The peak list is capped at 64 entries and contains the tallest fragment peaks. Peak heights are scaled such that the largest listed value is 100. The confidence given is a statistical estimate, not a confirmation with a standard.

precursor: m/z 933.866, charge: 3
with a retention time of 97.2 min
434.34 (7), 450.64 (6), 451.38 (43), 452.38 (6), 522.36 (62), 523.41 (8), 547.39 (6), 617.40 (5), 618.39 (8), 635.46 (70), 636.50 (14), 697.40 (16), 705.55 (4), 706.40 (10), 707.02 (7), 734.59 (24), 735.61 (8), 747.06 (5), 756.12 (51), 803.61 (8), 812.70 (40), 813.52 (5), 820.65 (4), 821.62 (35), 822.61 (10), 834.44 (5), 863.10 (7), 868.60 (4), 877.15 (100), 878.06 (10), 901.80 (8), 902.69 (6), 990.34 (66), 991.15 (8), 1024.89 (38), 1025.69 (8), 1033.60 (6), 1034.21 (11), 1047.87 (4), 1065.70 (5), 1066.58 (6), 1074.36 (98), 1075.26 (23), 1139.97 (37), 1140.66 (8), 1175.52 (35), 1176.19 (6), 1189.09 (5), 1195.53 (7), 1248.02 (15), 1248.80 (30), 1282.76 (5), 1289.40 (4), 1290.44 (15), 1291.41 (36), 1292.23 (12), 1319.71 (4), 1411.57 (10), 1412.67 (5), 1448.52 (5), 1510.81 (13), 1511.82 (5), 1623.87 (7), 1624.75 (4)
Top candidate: (itraq8)-EIASTLM(ox)ESEVLEILSVLAK(itraq8)
Probability: 99%
Alternative assignments: none
Modifications: an iTRAQ 8-plex tag on the N-terminus, oxidation on M7 and an iTRAQ 8-plex tag on K20; Calculated monoisotopic mass: 2798.5812 Da; Intensity explained: 75%; Bond coverage: 15 of 19; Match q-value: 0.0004; From protein: Protein unc-45 homolog A (Unc45a, Q32PZ3)
Peaks accounted for: 877.15 b13^2+, 1074.36 b17-H2O^2+, 635.46 y3, 990.34 b15^2+, 522.36 y2, 756.12 b11^2+, 451.38 y1, 812.70 b12^2+, 1024.89 b16-H2O^2+, 1139.97 b18^2+, 1175.52 b19^2+, 821.62 y5, 734.59 y4, 697.40 b10-H2O^2+, 636.50 y3 M+1, 1510.81 b11, 822.61 y5 M+1, 706.40 b10^2+, 735.61 y4 M+1, 523.41 y2 M+1, 618.39 b3, 1195.53 b8, 1623.87 b12, 1066.58 b7, 547.39 b2, 452.38 y1 M+1, 1033.60 b16^2+, 1282.76 b9, 747.06 b11-H2O^2+, 1511.82 b11 M+1, 617.40 y3-H2O, 1624.75 b12 M+1, 705.55 b4, 1047.87 y7

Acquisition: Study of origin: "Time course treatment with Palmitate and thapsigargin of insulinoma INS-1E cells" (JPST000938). Material from Rattus rattus was analysed. Conditions of this sample: material: INS-1E insulinoma cells; strain: INS-1E. The enzyme used for digestion was trypsin. Measured on LTQ Orbitrap Velos (CID). The fragment scans are low resolution (about ±0.5 m/z).